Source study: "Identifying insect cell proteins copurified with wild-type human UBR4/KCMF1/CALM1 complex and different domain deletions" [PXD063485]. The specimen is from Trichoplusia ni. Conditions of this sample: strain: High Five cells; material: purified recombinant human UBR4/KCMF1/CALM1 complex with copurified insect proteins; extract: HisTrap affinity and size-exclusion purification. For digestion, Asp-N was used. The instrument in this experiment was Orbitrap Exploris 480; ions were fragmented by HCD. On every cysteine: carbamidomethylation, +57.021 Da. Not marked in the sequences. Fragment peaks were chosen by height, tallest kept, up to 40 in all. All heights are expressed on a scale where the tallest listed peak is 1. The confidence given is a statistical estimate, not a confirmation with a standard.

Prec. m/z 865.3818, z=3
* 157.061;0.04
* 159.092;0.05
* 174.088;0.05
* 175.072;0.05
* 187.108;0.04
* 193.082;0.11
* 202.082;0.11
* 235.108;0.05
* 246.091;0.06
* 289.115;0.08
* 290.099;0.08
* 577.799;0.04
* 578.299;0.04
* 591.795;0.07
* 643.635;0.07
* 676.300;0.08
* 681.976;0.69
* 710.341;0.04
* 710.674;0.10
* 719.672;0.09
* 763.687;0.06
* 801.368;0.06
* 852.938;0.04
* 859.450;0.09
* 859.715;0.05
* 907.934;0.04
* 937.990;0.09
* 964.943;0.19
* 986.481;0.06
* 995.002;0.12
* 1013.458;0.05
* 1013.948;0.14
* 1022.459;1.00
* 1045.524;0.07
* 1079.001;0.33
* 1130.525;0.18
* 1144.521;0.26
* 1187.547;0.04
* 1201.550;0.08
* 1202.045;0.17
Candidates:
1) DVVRNFQWHMERSQDDIMNSS [very likely, 90%]
Formula: C108H164N34O37S2
Matched intensity: 62%
Backbone bonds with an ion: 8 of 20
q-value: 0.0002
From protein: Longitudinals lacking protein-like isoform X1 (LOC113498135, A0A7E5VZW9)
Residues: 224-244
Protein's organism: Trichoplusia ni
Neutral mass: 2593.124 Da
Stretches of unproven order: D1-Q7, M10-D15
Peaks accounted for:
- immonium W, 159.092
- internal NS-CO, 174.088
- y(2)-H2O, 175.072
- a(2), 187.108
- y(2), 193.082
- internal NS, 202.082
- internal MN, 246.091
- y(3)-H2O, 289.115
- y(3)-NH3, 290.099
- b(9)^2, 591.795
- b(7), 859.450
- precursor-NH3^3, 859.715
- b(15)^2, 964.943
- b(16)-H2O^2, 1013.458
- b(16)-NH3^2, 1013.948
- b(16)^2, 1022.459
- b(8), 1045.524
- b(17)^2, 1079.001
- b(18)^2, 1144.521
- b(19)^2, 1201.550
- b(19)^2 iso1, 1202.045